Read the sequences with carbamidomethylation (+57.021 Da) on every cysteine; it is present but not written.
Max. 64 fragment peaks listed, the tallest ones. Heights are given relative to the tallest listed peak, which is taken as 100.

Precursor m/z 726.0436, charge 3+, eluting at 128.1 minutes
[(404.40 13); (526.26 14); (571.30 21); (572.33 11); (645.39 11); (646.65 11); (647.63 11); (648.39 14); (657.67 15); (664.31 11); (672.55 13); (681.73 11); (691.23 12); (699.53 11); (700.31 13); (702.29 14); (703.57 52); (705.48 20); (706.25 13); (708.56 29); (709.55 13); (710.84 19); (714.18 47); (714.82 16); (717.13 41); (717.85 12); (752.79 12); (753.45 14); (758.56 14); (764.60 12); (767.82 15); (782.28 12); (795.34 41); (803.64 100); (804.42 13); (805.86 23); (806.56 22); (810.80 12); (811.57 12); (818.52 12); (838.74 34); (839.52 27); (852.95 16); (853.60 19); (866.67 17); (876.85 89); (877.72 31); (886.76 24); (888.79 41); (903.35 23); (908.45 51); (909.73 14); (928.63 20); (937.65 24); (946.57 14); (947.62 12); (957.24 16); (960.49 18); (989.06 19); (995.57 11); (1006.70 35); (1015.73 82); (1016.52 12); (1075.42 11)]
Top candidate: GETIAVTVLNSMGEEQITGVK [99%]
Modified residues: none
Formula: C92H158N24O34S
Calculated mass: 2175.1093 Da
Bond coverage: 12 of 20
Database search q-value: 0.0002
Order not shown by the fragments: G1-E2, T3-I4, L9-M12, Q16-I17, G19-V20
Fragment matches:
| m/z | ion |
|---|---|
| 404.40 | y4 |
| 571.30 | b6 |
| 645.39 | y6 |
| 703.57 | y13^2 |
| 752.79 | y14^2 |
| 803.64 | y15^2 |
| 852.95 | y16^2 |
| 888.79 | y17^2 |
| 903.35 | y8 |
| 937.65 | b18^2 |
| 960.49 | y9 |
| 995.57 | y19^2 |
| 1006.70 | b20-18^2 |
| 1015.73 | b20^2 |

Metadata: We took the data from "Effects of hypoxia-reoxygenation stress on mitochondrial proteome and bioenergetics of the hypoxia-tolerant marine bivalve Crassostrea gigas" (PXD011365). Biological source: Magallana gigas. Conditions of this sample: material: gill mitochondria; extract: phosphoprotein-enriched mitochondrial proteins. The proteins underwent trypsin digestion. Fragmented using CID. Fragment tolerance: 0.5 m/z.